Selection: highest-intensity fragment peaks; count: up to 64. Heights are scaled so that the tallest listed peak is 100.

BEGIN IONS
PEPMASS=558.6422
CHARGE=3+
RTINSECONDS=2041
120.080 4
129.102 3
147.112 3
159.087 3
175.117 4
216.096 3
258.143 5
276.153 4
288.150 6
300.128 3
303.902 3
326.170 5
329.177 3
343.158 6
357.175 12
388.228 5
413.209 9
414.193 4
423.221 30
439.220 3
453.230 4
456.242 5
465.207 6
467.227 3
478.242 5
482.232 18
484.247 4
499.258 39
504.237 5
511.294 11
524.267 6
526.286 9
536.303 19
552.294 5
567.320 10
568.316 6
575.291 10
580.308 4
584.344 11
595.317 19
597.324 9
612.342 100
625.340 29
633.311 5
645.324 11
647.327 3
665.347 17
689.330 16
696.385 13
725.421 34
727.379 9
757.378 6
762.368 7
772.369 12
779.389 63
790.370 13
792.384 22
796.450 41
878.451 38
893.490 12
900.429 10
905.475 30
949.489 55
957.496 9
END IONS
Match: KANGQILAVNEIFEK - 0.99
Formula: C75H124N20O23
Share of listed intensity explained: 58%
Precursor neutral mass: 1672.905 Da
Order not fixed by the main ion series: K1-Q5
Peak annotations: 147.112: y1 | 276.153: y2 | 423.221: y3 | 536.303: y4 | 665.347: y5 | 779.389: y6 | 878.451: y7 | 949.489: y8 | 499.258: b5 | 612.342: b6 | 725.421: b7 | 129.102: y1-H2O | 258.143: y2-H2O | 647.327: y5-H2O | 762.368: y6-NH3 | 482.232: b5-NH3 | 595.317: b6-NH3 | 584.344: a6 | 300.128: int NGQ | 343.158: int VNE | 357.175: int NEI | 413.209: int NGQI | 414.193: int AVNE | 456.242: int VNEI | 120.080: imm. F

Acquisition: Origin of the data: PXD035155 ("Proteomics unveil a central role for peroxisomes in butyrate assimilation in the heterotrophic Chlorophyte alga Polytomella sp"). The origin of the sample is Polytomella sp. SAG 198.80. Experimental condition: strain: SAG 198.80; material: cells; medium: HAP medium with acetate (1 gC/L); time: exponential growth phase. The peptides come from proteins digested with trypsin. Which instrument? Q Exactive HF.